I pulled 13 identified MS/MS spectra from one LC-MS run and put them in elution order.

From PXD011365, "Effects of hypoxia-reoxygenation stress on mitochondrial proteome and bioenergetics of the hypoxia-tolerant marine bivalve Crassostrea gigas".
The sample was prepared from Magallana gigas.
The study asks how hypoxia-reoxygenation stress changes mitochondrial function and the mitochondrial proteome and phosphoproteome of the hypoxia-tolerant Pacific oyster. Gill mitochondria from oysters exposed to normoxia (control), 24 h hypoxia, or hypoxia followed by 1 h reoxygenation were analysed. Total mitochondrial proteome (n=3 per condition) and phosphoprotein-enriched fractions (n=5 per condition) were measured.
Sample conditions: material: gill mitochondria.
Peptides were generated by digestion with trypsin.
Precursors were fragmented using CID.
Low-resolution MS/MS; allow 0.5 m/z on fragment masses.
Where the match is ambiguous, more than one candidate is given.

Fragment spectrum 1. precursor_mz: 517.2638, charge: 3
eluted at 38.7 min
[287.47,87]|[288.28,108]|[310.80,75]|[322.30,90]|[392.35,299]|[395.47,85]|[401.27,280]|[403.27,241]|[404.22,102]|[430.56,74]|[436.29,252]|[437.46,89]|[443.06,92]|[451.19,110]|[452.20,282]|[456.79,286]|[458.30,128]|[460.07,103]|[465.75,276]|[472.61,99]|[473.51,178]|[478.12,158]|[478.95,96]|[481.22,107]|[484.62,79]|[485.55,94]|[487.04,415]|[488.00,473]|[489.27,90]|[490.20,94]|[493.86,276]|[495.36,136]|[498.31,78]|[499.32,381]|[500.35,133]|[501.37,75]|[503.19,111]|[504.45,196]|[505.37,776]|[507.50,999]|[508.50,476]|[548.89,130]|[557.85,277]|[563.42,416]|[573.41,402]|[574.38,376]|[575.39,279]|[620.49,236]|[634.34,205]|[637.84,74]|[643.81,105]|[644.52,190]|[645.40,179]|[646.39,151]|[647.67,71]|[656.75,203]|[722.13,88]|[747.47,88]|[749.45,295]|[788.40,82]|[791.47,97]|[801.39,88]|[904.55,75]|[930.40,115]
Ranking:
* VRAPM(ox)TEEIANFR - 0.99
Ions assigned: 322.30: y2 | 436.29: y3 | 507.50: y4 | 620.49: y5 | 310.80: y5(2+) | 749.45: y6 | 484.62: y12(3+) | 801.39: b7 | 401.27: b7(2+) | 930.40: b8 | 465.75: b8(2+) | 557.85: b10(2+) | 437.46: y3 isotope

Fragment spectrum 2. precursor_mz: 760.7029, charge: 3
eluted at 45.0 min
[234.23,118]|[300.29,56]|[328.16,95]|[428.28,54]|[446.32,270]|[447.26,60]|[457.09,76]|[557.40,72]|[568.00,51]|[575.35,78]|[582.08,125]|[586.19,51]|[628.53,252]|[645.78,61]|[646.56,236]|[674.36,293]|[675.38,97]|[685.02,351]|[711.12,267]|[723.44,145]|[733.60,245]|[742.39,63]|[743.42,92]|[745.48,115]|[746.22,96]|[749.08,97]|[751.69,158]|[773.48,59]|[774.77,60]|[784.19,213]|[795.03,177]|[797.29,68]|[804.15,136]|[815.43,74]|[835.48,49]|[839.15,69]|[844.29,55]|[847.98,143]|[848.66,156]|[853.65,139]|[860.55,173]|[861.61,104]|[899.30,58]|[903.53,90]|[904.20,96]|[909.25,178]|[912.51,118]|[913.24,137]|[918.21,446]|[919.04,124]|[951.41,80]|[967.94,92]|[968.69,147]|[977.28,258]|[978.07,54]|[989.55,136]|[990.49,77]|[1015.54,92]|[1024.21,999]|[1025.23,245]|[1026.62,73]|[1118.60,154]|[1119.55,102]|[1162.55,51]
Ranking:
* (ac)-ADVEEKTPLHEESVVEPDSK - 0.99
Ions assigned: 234.23: y2 | 446.32: y4 | 575.35: y5 | 674.36: y6 | 773.48: y7 | 860.55: y8 | 989.55: y9 | 1118.60: y10 | 628.53: y11(2+) | 685.02: y12(2+) | 733.60: y13(2+) | 784.19: y14(2+) | 847.98: y15(2+) | 977.28: y17(2+) | 1026.62: y18(2+) | 328.16: b3 | 586.19: b5 | 815.43: b7 | 1162.55: b10 | 582.08: b10(2+) | 646.56: b11(2+) | 711.12: b12(2+) | 804.15: b14(2+) | 853.65: b15(2+) | 918.21: b16(2+) | 1024.21: b18(2+) | 428.28: y4-H2O | 557.40: y5-H2O | 839.15: y15-H2O(2+) | 903.53: y16-H2O(2+) | 745.48: b13-H2O(2+) | 795.03: b14-H2O(2+) | 300.29: a3 | 912.51: b8 or y16(2+) | 447.26: y4 isotope | 675.38: y6 isotope | 861.61: y8 isotope | 990.49: y9 isotope | 1119.55: y10 isotope

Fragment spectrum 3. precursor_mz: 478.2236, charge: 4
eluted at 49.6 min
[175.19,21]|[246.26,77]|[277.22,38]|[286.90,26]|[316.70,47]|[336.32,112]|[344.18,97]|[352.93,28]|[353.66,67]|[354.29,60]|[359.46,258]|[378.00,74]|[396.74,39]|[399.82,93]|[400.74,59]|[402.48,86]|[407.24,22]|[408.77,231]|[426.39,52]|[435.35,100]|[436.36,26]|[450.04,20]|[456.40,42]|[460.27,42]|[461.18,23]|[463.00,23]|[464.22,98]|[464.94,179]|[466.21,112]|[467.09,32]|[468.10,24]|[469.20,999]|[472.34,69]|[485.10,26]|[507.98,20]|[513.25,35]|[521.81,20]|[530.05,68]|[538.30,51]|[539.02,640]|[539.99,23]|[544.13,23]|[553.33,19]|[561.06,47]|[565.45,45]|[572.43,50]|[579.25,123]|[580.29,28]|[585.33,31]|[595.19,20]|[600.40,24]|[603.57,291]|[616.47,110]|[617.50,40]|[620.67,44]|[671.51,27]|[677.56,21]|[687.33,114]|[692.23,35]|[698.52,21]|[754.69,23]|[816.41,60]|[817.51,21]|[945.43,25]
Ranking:
* EGGKFDAEEFEVHPYR - 0.99
Ions assigned: 175.19: y1 | 435.35: y3 | 572.43: y4 | 671.51: y5 | 336.32: y5(2+) | 539.02: y8(2+) | 359.46: y8(3+) | 603.57: y9(2+) | 402.48: y9(3+) | 464.94: y11(3+) | 579.25: b15(3+) | 408.77: b8-H2O(2+) | 344.18: a4 or b7-H2O(2+) | 687.33: b7-H2O or y11-H2O(2+) | 436.36: y3 isotope

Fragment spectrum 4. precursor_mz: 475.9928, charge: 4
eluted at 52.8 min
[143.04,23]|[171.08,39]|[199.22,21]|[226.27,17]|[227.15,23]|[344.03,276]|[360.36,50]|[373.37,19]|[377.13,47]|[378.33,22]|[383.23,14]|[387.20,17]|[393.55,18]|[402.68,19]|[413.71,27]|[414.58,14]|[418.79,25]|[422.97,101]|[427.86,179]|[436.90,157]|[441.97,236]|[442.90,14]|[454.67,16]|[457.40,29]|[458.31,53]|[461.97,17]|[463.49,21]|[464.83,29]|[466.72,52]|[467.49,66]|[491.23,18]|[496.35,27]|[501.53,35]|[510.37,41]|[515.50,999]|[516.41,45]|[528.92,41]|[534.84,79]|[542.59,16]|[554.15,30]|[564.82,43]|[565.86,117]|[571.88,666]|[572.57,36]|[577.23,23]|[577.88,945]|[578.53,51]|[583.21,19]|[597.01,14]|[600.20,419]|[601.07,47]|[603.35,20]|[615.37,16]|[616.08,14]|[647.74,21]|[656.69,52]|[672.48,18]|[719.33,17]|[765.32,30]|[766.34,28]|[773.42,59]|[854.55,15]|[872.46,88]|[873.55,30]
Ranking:
* GLEDKETVFYVEMGKR - 0.99
Ions assigned: 441.97: y7(2+) | 515.50: y8(2+) | 344.03: y8(3+) | 564.82: y9(2+) | 577.88: y14(3+) | 171.08: b2 | 773.42: b7 | 872.46: b8 | 436.90: b8(2+) | 510.37: b9(2+) | 571.88: y14-H2O(3+) | 427.86: b8-H2O(2+) | 873.55: b8 isotope

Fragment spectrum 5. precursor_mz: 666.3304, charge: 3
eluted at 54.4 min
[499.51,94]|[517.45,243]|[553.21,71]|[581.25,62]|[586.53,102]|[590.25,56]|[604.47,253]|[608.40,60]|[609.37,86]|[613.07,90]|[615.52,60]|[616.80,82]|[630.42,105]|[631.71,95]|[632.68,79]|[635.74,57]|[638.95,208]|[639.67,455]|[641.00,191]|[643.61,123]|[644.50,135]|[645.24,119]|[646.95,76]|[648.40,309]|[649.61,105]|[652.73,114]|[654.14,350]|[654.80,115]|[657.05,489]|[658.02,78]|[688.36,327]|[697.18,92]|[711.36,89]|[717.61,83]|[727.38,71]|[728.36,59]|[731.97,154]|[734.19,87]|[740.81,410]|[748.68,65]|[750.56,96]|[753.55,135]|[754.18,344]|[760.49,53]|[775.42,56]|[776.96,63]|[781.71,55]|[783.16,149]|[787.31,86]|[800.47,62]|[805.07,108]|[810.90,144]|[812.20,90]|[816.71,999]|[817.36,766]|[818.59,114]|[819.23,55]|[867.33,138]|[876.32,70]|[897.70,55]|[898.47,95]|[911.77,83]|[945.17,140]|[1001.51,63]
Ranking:
* MTQNFQDNSLTISGTIAR - 0.90
Ions assigned: 517.45: y5 | 604.47: y6 | 717.61: y7 | 688.36: y13(2+) | 819.23: y15(2+) | 750.56: b6 | 641.00: b11(2+) | 740.81: b13(2+) | 800.47: y8-H2O

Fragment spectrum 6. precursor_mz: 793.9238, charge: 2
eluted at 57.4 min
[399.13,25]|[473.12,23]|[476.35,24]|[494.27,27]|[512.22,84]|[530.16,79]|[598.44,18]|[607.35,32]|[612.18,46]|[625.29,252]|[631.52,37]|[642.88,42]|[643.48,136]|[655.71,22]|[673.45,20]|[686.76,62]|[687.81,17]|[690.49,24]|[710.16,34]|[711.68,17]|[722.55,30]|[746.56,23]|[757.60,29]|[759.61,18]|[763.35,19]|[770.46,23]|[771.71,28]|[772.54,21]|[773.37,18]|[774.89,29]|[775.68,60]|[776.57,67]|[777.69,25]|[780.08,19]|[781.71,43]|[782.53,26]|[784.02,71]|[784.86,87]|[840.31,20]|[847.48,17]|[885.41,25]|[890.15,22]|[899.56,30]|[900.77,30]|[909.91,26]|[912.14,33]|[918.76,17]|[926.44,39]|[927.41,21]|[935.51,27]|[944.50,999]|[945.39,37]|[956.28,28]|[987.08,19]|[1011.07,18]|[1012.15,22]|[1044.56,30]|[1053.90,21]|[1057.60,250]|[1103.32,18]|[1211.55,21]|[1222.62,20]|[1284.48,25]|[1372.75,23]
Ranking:
* TISDILPTDTNLQR - 0.99
Ions assigned: 631.52: y5 | 746.56: y6 | 944.50: y8 | 1372.75: y12 | 643.48: b6 | 926.44: y8-H2O | 625.29: b6-H2O | 722.55: b7-H2O | 512.22: b5-H2O or y4-H2O | 1057.60: y9 or b10 | 784.86: p-H2O(2+) | 945.39: y8 isotope

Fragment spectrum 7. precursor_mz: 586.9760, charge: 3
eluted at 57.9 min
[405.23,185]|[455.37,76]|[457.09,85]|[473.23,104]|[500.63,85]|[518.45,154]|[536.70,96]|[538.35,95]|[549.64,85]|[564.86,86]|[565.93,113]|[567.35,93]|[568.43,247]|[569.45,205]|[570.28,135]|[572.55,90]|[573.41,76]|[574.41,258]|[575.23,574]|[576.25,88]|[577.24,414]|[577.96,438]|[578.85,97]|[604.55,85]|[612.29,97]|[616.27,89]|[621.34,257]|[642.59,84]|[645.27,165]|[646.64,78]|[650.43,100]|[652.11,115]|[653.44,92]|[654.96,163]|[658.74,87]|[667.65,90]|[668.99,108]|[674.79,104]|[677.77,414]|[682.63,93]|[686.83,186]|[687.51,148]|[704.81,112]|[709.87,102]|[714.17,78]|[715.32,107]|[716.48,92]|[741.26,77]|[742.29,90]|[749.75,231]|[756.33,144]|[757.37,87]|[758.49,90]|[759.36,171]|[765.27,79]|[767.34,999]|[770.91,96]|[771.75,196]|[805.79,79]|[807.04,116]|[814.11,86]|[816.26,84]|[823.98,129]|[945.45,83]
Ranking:
* IETIQQTGEQLIEEK - 0.90
Ions assigned: 405.23: y3 | 518.45: y4 | 759.36: y6 | 945.45: y8 | 473.23: y8(2+) | 652.11: y11(2+) | 564.86: b10(2+) | 621.34: b11(2+) | 677.77: b12(2+) | 807.04: b14(2+) | 567.35: b5-H2O

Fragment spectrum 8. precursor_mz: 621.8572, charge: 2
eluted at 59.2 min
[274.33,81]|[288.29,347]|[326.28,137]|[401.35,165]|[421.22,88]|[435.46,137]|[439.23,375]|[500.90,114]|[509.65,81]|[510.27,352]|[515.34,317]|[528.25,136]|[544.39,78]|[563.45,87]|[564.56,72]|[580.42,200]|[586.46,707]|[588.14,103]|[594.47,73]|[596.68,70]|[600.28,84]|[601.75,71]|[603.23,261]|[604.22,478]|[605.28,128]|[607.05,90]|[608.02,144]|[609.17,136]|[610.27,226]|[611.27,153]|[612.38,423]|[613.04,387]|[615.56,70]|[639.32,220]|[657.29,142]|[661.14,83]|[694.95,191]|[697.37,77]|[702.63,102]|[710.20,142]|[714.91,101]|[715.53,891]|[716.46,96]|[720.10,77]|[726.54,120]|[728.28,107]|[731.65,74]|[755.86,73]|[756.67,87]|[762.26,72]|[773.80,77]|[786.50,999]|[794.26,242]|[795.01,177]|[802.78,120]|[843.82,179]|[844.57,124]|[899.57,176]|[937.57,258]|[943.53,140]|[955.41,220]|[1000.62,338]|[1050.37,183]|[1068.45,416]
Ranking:
* EITLAEANILR - 0.99
Ions assigned: 288.29: y2 | 401.35: y3 | 515.34: y4 | 586.46: y5 | 715.53: y6 | 786.50: y7 | 899.57: y8 | 1000.62: y9 | 500.90: y9(2+) | 528.25: b5 | 657.29: b6 | 728.28: b7 | 955.41: b9 | 697.37: y6-H2O | 326.28: b3-H2O | 439.23: b4-H2O | 510.27: b5-H2O | 639.32: b6-H2O | 937.57: b9-H2O | 612.38: p-H2O(2+) | 716.46: y6 isotope

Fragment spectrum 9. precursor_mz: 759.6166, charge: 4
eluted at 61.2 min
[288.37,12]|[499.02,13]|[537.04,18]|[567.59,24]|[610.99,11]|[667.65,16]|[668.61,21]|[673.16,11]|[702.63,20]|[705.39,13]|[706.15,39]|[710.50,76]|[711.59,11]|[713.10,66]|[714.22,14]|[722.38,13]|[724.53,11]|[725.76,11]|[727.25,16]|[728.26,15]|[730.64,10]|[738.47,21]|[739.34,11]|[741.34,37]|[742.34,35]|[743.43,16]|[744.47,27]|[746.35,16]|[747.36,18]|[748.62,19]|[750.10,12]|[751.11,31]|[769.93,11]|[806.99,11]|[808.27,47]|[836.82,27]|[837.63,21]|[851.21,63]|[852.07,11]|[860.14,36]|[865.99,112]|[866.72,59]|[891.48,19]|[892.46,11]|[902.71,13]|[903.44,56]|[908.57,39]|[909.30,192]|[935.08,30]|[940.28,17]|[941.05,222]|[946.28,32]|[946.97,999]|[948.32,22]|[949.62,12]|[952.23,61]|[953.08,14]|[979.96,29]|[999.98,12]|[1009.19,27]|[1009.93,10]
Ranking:
* VVLESSKEFNSDYINANYIENMDGKR - 0.90
Ions assigned: 851.21: y14(2+) | 908.57: y15(2+) | 952.23: y16(2+) | 1009.19: y17(2+) | 865.99: y22(3+)

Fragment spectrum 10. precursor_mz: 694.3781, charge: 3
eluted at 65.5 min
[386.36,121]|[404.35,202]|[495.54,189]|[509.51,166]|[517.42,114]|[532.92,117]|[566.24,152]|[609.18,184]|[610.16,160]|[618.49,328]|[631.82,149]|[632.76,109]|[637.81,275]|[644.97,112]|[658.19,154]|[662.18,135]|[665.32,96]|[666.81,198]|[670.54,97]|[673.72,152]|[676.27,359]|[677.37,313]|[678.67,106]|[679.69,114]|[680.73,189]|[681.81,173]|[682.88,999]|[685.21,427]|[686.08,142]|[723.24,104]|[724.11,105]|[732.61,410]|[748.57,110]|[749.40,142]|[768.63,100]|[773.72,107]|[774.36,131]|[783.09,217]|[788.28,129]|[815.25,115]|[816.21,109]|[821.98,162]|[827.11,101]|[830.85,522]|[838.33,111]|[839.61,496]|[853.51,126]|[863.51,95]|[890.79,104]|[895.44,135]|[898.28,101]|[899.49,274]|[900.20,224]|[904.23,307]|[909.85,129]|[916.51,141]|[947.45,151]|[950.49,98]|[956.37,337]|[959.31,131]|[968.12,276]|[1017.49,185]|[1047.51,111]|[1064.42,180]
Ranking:
* AVLQELHLLNSNMTIEQK - 0.90
Ions assigned: 517.42: y4 | 618.49: y5 | 749.40: y6 | 863.51: y7 | 950.49: y8 | 1064.42: y9 | 532.92: y9(2+) | 899.49: y15(2+) | 956.37: y16(2+) | 1017.49: b9 | 509.51: b9(2+) | 566.24: b10(2+) | 666.81: b12(2+) | 732.61: b13(2+) | 783.09: b14(2+) | 839.61: b15(2+) | 904.23: b16(2+) | 968.12: b17(2+)

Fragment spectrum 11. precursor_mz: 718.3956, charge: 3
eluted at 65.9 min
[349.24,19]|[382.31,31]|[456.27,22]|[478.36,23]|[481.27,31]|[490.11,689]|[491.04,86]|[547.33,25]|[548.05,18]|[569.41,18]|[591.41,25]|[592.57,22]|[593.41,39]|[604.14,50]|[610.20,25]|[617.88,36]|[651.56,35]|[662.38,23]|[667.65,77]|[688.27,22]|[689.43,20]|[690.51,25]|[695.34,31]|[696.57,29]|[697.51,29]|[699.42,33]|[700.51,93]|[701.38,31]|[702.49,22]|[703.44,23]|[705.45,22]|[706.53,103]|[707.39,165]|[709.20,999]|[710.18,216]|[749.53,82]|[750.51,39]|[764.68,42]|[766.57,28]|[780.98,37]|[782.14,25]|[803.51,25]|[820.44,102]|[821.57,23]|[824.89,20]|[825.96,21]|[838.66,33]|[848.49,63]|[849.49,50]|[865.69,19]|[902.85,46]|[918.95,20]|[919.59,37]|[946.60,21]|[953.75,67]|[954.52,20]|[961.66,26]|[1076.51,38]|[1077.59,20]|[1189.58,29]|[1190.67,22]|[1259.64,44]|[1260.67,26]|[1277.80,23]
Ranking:
* IGLVKPGVPMEIVLNDESSR - 0.90
Ions assigned: 349.24: y3 | 478.36: y4 | 593.41: y5 | 707.39: y6 | 820.44: y7 | 919.59: y8 | 667.65: b13(2+) | 838.66: b16(2+) | 946.60: b18(2+) | 803.51: y7-NH3 | 821.57: y7 isotope

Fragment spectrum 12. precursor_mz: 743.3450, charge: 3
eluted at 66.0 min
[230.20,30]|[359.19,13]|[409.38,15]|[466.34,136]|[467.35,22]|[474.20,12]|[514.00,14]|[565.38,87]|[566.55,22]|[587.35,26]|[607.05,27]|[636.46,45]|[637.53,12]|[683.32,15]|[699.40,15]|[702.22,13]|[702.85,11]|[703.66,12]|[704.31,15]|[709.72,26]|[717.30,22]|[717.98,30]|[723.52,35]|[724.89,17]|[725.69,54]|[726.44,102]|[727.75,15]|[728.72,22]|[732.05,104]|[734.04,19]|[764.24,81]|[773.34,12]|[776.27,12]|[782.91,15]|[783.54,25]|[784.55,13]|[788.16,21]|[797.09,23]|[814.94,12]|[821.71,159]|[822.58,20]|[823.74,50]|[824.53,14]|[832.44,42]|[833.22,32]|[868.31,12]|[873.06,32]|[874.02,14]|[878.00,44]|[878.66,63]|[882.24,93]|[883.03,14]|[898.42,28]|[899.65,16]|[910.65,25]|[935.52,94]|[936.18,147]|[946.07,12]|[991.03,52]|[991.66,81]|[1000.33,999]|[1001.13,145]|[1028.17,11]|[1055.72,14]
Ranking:
* TQEDIDANEWKDFAVGAYR - 0.99
Ions assigned: 466.34: y4 | 565.38: y5 | 636.46: y6 | 783.54: y7 | 898.42: y8 | 607.05: y10(2+) | 728.72: y12(2+) | 764.24: y13(2+) | 821.71: y14(2+) | 878.00: y15(2+) | 935.52: y16(2+) | 1000.33: y17(2+) | 230.20: b2 | 587.35: b5 | 723.52: b12(2+) | 797.09: b13(2+) | 832.44: b14(2+) | 882.24: b15(2+) | 910.65: b16(2+) | 991.03: y17-H2O(2+) | 873.06: b15-H2O(2+) | 467.35: y4 isotope | 566.55: y5 isotope | 637.53: y6 isotope | 784.55: y7 isotope

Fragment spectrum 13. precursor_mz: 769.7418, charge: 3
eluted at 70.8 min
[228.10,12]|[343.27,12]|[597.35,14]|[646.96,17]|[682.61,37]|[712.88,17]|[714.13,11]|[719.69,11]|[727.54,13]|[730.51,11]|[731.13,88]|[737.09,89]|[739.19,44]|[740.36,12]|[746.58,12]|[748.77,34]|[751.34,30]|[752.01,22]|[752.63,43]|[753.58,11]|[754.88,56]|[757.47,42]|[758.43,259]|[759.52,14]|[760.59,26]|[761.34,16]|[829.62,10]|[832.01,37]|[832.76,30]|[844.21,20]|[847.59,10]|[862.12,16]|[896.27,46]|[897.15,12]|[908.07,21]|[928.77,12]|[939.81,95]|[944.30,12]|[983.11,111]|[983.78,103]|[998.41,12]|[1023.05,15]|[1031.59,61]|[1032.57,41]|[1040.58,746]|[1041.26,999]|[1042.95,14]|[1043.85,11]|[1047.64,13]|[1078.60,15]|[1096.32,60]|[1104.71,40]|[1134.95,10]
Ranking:
* VQDSSQWLAVDLGREYVITK - 0.99
Ions assigned: 752.01: y6 | 908.07: y7 | 682.61: y12(2+) | 739.19: y13(2+) | 832.01: y14(2+) | 896.27: y15(2+) | 939.81: y16(2+) | 983.11: y17(2+) | 1040.58: y18(2+) | 1104.71: y19(2+) | 737.09: y19(3+) | 1096.32: b10-H2O